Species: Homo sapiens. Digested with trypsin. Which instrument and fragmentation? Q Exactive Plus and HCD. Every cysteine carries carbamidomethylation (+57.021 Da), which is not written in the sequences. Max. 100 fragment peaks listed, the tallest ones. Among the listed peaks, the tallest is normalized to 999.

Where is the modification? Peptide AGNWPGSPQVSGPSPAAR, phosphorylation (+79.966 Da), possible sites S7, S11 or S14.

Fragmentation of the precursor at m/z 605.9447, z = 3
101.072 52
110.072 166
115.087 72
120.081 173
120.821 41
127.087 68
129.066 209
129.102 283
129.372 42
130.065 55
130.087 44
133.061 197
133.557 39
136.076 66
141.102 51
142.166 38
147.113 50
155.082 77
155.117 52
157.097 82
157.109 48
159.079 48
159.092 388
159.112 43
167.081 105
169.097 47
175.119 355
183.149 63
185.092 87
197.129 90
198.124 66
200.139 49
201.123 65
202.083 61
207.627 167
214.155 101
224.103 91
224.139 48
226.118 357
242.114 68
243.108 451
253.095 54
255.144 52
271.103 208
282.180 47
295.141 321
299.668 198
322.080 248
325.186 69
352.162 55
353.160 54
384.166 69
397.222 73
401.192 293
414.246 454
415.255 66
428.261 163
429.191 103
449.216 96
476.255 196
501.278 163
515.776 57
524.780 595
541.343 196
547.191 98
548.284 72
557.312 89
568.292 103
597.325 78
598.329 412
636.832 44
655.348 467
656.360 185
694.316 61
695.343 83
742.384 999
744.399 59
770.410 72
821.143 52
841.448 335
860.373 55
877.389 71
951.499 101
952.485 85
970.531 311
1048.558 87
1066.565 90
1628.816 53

For y8 at 742.384, y9 at 841.448 and y11 at 1066.565, S7 gives a match and placement on S11 gives none. Putting the modification on S7 matches y6 at 598.329, y7 at 655.348 and y8 at 742.384; putting it on S14 does not. The answer is S7, corresponding to AGNWPGS[Phospho]PQVSGPSPAAR.

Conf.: 0.99
Peaks accounted for: 101.072 a2 | 127.087 PG-CO internal | 129.066 b2 | 141.102 PA-CO internal | 155.082 PG internal | 157.097 PS-CO internal | 157.109 y1-H2O | 159.092 imm W | 167.081 PS-H2O internal | 169.097 PA internal | 175.119 y1 | 185.092 PS internal | 198.124 PQ-CO internal | 207.627 y4 2+ | 224.103 SGP-H2O internal | 226.118 PQ internal | 242.114 SGP internal | 243.108 b3 | 299.668 y6 2+ | 322.080 PGS[Phospho] internal | 325.186 PQV internal | 397.222 y4-NH3 | 401.192 a4 | 414.246 y4 | 429.191 b4 | 476.255 y10-H2O 2+ | 501.278 y5 | 524.780 y11-H2O 2+ | 547.191 PGS[Phospho]PQ internal | 568.292 y12-H3PO4 2+ | 598.329 y6 | 655.348 y7 | 694.316 y14 2+ | 742.384 y8 | 841.448 y9 | 877.389 b9-H3PO4 | 951.499 y10-H2O | 952.485 y10-NH3 | 1048.558 y11-H2O | 1066.565 y11